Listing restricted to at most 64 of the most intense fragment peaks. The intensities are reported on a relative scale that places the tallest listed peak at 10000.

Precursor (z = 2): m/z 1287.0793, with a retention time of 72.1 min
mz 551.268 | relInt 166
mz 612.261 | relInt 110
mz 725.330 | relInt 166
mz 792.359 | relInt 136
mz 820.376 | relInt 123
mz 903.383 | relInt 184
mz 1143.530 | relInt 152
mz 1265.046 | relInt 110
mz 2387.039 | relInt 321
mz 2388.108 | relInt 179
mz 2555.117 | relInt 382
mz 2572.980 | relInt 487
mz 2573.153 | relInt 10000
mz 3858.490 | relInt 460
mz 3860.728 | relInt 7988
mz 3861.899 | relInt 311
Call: SVTGPNTYSVTEYGASYAYGSWGR (60%) / none of these (40%)
Ion assignments: 725.330 = y(6), 820.376 = b(8), 1143.530 = y(21) 2+, 2387.039 = y(22), 2573.153 = p

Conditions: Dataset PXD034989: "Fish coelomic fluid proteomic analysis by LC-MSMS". The proteins had been digested by trypsin. Measured on timsTOF Pro.